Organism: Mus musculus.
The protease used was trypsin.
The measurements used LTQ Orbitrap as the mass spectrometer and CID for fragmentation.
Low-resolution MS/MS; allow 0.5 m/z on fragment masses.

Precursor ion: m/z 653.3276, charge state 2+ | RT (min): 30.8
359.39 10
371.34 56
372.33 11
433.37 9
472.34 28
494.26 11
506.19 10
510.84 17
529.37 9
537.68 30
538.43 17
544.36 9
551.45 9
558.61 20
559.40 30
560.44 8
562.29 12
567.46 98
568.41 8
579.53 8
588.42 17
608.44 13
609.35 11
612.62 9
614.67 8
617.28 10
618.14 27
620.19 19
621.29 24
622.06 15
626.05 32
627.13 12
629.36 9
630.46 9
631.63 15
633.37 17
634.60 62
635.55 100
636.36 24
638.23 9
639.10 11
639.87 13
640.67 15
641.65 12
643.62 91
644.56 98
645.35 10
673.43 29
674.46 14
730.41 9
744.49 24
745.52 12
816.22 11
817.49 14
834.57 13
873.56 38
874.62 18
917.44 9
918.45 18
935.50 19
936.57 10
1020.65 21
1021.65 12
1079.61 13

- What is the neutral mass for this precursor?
  Computed: 1304.641 Da. Method: (m/z − 1.00728) × 2.

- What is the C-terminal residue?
  Arginine, R.

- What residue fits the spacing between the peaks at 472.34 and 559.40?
  Observed difference: 87.06. Matching residue: serine (S). Residue mass: 87.03.

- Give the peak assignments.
  371.34,y3
472.34,y4
559.40,y5
673.43,y6
744.49,y7
873.56,y8
1020.65,y9
510.84,y9^2
567.46,y10^2
433.37,b4
562.29,b5
633.37,b6
935.50,b9
544.36,b5-H2O
730.41,b7-NH3
917.44,b9-H2O
918.45,b9-NH3
644.56,p-H2O^2
372.33,y3 isotope
560.44,y5 isotope
674.46,y6 isotope
745.52,y7 isotope
874.62,y8 isotope
936.57,b9 isotope
1021.65,y9 isotope

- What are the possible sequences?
  TALM[Oxidation]EANSTPVR
Conf.: 99%